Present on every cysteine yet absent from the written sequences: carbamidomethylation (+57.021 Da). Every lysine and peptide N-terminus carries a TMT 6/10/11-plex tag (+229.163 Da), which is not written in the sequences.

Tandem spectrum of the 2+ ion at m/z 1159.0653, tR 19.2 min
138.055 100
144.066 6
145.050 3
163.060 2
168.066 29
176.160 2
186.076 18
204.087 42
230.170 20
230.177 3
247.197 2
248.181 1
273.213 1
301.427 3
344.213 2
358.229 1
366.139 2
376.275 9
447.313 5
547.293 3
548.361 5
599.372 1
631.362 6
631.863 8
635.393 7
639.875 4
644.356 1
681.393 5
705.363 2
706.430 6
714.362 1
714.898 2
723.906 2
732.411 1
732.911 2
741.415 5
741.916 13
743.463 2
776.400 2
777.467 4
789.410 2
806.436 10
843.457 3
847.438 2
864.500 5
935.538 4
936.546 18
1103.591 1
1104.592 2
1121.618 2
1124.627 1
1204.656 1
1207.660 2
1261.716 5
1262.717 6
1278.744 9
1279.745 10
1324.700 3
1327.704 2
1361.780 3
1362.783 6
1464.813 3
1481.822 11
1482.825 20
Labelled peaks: 138.055 = oxonium HexNAc fragment, 144.066 = oxonium HexNAc fragment, 168.066 = oxonium HexNAc-2H2O, 186.076 = oxonium HexNAc-H2O, 204.087 = oxonium HexNAc, 230.170 = tag ion, 344.213 = b1, 366.139 = oxonium HexHexNAc, 376.275 = y1, 447.313 = y2, 548.361 = y3, 635.393 = y4, 639.875 = Y0²⁺, 644.356 = b5, 706.430 = y5, 714.362 = b6-NH3, 741.415 = Y1²⁺, 777.467 = y6, 864.500 = y7, 935.538 = y8, 1278.744 = Y0, 1279.745 = Y0 M+1, 1481.822 = Y1
Call: NASAASTAK with an N-glycan of about 1038 Da, composition not settled
Assignment confidence: good, 90%

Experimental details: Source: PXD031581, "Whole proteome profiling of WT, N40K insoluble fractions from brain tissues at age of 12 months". In terms of species, the sample is from Mus musculus. The sample: run type: fraction series; material: hippocampus; time: 12 months of age; extract: RIPA-insoluble fraction (8 M urea, 2% SDS); tmt mix: wild type and N40K transgenic; fraction: 35. Protein digestion was performed with trypsin. Instrument: Q Exactive HF (fragmentation by HCD).